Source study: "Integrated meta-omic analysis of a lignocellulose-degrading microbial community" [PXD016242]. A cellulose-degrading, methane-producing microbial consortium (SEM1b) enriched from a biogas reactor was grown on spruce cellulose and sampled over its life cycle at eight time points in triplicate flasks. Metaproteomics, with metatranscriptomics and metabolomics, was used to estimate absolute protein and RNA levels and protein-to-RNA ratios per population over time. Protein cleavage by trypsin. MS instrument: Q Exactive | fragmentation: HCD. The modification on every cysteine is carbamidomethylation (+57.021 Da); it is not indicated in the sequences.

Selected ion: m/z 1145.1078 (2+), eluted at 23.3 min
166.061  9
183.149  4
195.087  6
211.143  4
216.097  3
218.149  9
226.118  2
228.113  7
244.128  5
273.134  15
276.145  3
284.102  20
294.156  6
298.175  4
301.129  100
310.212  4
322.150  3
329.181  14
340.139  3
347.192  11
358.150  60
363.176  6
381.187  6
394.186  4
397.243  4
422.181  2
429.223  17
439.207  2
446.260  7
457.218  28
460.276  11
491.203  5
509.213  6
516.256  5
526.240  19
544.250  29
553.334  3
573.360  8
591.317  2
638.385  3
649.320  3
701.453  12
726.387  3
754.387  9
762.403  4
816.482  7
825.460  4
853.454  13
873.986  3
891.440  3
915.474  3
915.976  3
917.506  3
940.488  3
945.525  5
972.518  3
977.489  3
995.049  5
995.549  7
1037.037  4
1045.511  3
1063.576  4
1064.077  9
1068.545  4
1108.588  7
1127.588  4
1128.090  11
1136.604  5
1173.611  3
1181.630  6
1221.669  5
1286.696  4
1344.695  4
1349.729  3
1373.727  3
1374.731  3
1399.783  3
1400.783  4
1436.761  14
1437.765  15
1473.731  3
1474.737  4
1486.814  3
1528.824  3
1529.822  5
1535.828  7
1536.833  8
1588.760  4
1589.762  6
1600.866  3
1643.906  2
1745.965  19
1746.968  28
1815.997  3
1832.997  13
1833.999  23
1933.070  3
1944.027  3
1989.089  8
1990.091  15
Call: YHGVSPIVSQLYEDKLIEAK, 0.99
Modified residues: none | Mass error: -1.8 ppm | Bonds covered: 17 of 19 | Protein's organism: Acetivibrio thermocellus | Neutral mass: 2288.201 Da | Residues the ladder does not order: P6-I7, A19-K20
Annotation:
m/z 218.149: y2 +AK
m/z 347.192: y3 +E
m/z 460.276: y4 +I
m/z 573.360: y5 +L
m/z 701.453: y6 +K
m/z 816.482: y7 +D
m/z 945.525: y8 +E
m/z 1108.588: y9 +Y
m/z 1221.669: y10 +L
m/z 1349.729: y11 +Q
m/z 1436.761: y12 +S
m/z 1535.828: y13 +V
m/z 1745.965: y15 +PI
m/z 1832.997: y16 +S
m/z 1989.089: y18 +GV
m/z 995.049: y18++
m/z 1063.576: y19++ +H
m/z 301.129: b2 +YH
m/z 358.150: b3 +G
m/z 457.218: b4 +V
m/z 544.250: b5 +S
m/z 754.387: b7 +PI
m/z 853.454: b8 +V
m/z 940.488: b9 +S
m/z 1068.545: b10 +Q
m/z 1181.630: b11 +L
m/z 591.317: b11++
m/z 1344.695: b12 +Y
m/z 1473.731: b13 +E
m/z 1588.760: b14 +D
m/z 915.474: b16++ +KL
m/z 329.181: y3-H2O
m/z 340.139: b3-H2O
m/z 439.207: b4-H2O
m/z 526.240: b5-H2O
m/z 273.134: a2
m/z 429.223: a4
m/z 516.256: a5
m/z 726.387: a7
m/z 825.460: a8
m/z 1136.604: precursor-NH3++
m/z 183.149: internal PI-CO
m/z 195.087: internal HG
m/z 211.143: internal PI
m/z 216.097: internal SQ
m/z 244.128: internal DK
m/z 294.156: internal HGV
m/z 298.175: internal SPI
m/z 310.212: internal PIV
m/z 381.187: internal HGVS
m/z 397.243: internal VSPI
m/z 638.385: internal PIVSQL
m/z 915.976: b16++ isotope
m/z 995.549: y18++ isotope
m/z 1064.077: y19++ isotope
m/z 1437.765: y12 isotope
m/z 1474.737: b13 isotope
m/z 1536.833: y13 isotope
m/z 1589.762: b14 isotope
m/z 1746.968: y15 isotope
m/z 1833.999: y16 isotope
m/z 1990.091: y18 isotope